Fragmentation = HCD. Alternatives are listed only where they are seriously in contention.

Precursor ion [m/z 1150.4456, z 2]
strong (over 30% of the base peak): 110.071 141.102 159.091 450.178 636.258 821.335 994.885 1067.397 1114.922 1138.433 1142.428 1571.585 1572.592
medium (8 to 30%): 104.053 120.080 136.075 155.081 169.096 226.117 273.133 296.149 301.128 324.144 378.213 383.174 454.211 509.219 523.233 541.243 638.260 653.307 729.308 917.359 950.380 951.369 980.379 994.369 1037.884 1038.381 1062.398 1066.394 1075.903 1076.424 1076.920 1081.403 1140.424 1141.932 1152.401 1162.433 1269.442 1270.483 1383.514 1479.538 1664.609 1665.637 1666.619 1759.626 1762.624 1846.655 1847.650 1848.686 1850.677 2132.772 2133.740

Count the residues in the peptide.
21 residues in total.

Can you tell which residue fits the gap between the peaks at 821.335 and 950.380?
The two peaks differ by 129.045; this matches glutamate (E), residue mass 129.043.

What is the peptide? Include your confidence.
  APGPMSGMGMNMGMEGQWHYM (high)

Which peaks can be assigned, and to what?
immonium M 104.053; immonium H 110.071; immonium Y 136.075; a2 141.102; PG internal 155.081; immonium W 159.091; b2 169.096; b3 226.117; HY-CO internal 273.133; WH-CO internal 296.149; HY internal 301.128; WH internal 324.144; PGPM internal 383.174; y3 450.178; b5 454.211; GQWH internal 509.219; b6-H2O 523.233; b6 541.243; y4 636.258; b8 729.308; y6 821.335; b10 917.359; y7 950.380; y17-H2O++ 980.379; b19++ 994.369; y18++ 1037.884; y18++ isotope 1038.381; y19++ 1066.394; b20-NH3++ 1067.397; b20++ 1075.903; y8 1081.403; y20++ 1114.922; y9 1138.433; precursor-NH3++ 1141.932; precursor-NH3++ isotope 1142.428; b12 1162.433; y11 1383.514; b15 1479.538; y13 1571.585; y13 isotope 1572.592; b17 1664.609; y15 1759.626; y16 1846.655; y16 isotope 1847.650; b18 1850.677; b20-H2O 2132.772